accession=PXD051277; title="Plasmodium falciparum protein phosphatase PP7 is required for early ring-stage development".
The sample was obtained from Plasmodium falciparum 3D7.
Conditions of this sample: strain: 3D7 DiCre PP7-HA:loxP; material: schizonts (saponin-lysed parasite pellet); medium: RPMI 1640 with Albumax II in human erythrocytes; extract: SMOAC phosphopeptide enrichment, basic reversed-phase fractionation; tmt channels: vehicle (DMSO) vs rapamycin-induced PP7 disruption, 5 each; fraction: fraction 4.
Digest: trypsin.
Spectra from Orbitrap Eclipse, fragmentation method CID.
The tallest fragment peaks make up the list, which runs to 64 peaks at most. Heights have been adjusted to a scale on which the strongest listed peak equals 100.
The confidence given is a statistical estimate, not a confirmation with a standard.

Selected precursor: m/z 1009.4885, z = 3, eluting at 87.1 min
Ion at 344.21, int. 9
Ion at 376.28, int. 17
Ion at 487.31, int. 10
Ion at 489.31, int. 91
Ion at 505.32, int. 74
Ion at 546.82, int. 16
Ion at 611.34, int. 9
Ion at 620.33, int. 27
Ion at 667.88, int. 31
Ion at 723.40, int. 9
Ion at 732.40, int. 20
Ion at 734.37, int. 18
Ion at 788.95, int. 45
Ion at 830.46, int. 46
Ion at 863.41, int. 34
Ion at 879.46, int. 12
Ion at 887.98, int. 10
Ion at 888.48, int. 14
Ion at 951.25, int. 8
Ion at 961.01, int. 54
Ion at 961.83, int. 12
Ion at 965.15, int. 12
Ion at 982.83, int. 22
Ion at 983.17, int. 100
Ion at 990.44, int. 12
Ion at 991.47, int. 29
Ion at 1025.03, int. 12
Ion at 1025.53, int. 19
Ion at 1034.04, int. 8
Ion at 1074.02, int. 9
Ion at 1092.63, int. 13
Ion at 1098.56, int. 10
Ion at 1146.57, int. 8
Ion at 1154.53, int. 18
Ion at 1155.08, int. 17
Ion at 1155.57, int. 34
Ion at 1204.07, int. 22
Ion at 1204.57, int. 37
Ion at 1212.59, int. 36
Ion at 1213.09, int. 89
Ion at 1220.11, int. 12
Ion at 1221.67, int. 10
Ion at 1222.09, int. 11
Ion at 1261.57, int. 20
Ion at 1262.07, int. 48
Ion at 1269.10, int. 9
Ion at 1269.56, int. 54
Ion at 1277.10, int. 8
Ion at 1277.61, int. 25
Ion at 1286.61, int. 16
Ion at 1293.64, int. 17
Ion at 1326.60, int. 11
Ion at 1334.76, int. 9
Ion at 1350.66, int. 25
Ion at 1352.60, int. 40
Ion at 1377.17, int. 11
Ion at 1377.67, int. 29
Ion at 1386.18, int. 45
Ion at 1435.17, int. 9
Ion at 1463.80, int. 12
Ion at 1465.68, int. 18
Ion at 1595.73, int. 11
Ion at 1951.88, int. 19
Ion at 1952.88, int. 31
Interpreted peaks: 376.28 -> y1 | 505.32 -> y2 | 489.31 -> y4^2 | 1092.63 -> y5 | 546.82 -> y5^2 | 1221.67 -> y6 | 611.34 -> y6^2 | 1334.76 -> y7 | 667.88 -> y7^2 | 1463.80 -> y8 | 732.40 -> y8^2 | 788.95 -> y9^2 | 344.21 -> b1 | 620.33 -> b3 | 734.37 -> b4 | 863.41 -> b5 | 991.47 -> b6 | 1154.53 -> b7 | 1269.56 -> b8 | 1261.57 -> b16^2 | 487.31 -> y2-H2O | 723.40 -> y8-H2O^2 | 830.46 -> y10-H3PO4^2 | 887.98 -> y11-H3PO4^2 | 1074.02 -> y13-NH3^2 | 1352.60 -> b9-H3PO4 | 1465.68 -> b10-H3PO4 | 1951.88 -> b14-H3PO4 | 1155.08 -> b15-H3PO4^2 | 1212.59 -> b16-H3PO4^2 | 1277.10 -> b17-H3PO4^2 | 888.48 -> y11-H3PO4^2 13C | 1155.57 -> b15-H3PO4^2 13C | 1213.09 -> b16-H3PO4^2 13C | 1262.07 -> b16^2 13C | 1277.61 -> b17-H3PO4^2 13C | 1952.88 -> b14-H3PO4 13C
Assignment: [+229.1629]-NFENEQYDT[+79.9663]IELEDK[+229.1629]DEK[+229.1629] (0.99)
Modifications: a TMT 6/10/11-plex tag on the N-terminus, phosphorylation on T9, a TMT 6/10/11-plex tag on K15 and a TMT 6/10/11-plex tag on K18
Molecular formula: C120[13C]12H204N26[15N]3O49P
Precursor mass error: +0.8 ppm
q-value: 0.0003
Measured neutral mass: 3025.444 Da
Residues whose order the peaks leave open: F2-E3, K15-D16